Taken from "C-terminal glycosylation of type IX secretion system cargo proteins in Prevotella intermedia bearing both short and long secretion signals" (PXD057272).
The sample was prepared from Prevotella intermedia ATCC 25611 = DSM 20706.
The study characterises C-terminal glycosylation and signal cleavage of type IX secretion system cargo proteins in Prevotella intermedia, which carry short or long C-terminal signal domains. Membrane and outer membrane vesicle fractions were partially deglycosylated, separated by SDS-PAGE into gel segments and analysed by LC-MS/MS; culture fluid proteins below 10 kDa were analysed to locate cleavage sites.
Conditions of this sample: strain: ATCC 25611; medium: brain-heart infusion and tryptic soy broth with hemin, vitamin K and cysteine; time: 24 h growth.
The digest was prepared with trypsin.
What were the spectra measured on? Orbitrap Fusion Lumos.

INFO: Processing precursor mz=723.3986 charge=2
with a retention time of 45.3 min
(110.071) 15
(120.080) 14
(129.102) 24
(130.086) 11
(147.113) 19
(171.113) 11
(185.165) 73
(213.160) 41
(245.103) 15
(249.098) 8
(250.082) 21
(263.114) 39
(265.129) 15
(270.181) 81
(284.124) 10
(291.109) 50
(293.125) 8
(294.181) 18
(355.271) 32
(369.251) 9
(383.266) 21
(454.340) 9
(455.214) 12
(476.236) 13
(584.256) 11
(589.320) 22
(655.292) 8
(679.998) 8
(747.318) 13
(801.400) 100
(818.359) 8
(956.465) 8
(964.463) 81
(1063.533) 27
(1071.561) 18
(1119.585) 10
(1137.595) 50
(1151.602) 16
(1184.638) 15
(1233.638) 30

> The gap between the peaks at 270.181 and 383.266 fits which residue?
It works out to 113.085, which fits leucine or isoleucine (L/I) (residue mass 113.084).

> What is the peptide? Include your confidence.
  LVGLVYPDLEEAK | 99%

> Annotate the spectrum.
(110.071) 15 [unassigned]
(120.080) 14 [unassigned]
(129.102) 24 [y1-H2O]
(130.086) 11 [y1-NH3]
(147.113) 19 [y1]
(171.113) 11 [internal-GL]
(185.165) 73 [a2]
(213.160) 41 [b2]
(245.103) 15 [unassigned]
(249.098) 8 [unassigned]
(250.082) 21 [unassigned]
(263.114) 39 [unassigned]
(265.129) 15 [unassigned]
(270.181) 81 [b3]
(284.124) 10 [unassigned]
(291.109) 50 [unassigned]
(293.125) 8 [unassigned]
(294.181) 18 [unassigned]
(355.271) 32 [a4]
(369.251) 9 [internal-VGLV]
(383.266) 21 [b4]
(454.340) 9 [unassigned]
(455.214) 12 [internal-PDLE]
(476.236) 13 [y4]
(584.256) 11 [internal-PDLEE]
(589.320) 22 [y5]
(655.292) 8 [internal-PDLEEA]
(679.998) 8 [unassigned]
(747.318) 13 [unassigned]
(801.400) 100 [y7]
(818.359) 8 [unassigned]
(956.465) 8 [unassigned]
(964.463) 81 [y8]
(1063.533) 27 [y9]
(1071.561) 18 [unassigned]
(1119.585) 10 [unassigned]
(1137.595) 50 [unassigned]
(1151.602) 16 [unassigned]
(1184.638) 15 [unassigned]
(1233.638) 30 [y11]

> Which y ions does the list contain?
y1, y4, y5, y7, y8, y9 and y11.